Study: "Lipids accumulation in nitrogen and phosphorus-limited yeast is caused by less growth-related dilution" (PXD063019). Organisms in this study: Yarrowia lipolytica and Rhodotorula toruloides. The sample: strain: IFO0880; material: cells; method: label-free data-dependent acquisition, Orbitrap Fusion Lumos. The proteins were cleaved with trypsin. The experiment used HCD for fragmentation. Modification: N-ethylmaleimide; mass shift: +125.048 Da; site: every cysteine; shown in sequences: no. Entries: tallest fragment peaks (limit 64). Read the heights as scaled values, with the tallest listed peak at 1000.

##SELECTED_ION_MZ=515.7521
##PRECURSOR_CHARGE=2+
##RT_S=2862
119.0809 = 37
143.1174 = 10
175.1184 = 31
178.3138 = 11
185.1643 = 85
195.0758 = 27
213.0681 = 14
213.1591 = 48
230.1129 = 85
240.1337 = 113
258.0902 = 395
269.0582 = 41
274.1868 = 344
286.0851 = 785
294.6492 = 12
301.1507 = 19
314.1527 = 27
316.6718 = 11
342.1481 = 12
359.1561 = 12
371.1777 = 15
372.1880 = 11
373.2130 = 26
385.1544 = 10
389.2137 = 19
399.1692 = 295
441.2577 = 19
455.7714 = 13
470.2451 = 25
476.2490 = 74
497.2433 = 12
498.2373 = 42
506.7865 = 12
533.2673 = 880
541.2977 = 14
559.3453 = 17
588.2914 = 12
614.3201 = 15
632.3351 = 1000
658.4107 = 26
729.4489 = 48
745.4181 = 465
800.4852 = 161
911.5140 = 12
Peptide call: GCIVGSDVR (confident, 99%)
Modifications: only the fixed ones
Molecular formula: C42H71N13O15S
Theoretical neutral mass: 1029.4913 Da
Precursor mass error: -1.6 ppm
Matched intensity: 88%
Backbone bonds with an ion: 7 of 8
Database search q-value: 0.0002
Order not fixed by the main ion series: G1-C2
Peak annotations: y1 175.1184, internal-IV-CO 185.1643, internal-IV 213.1591, y4-NH3^2 230.1129, a2 258.0902, y2 274.1868, b2 286.0851, internal-CI-CO 314.1527, y6^2 316.6718, internal-CI 342.1481, internal-VGSD 359.1561, a3 371.1777, y3-NH3 372.1880, y7^2 373.2130, y3 389.2137, b3 399.1692, a4 470.2451, y4 476.2490, b4 498.2373, y5 533.2673, y6-H2O 614.3201, y6 632.3351, y7 745.4181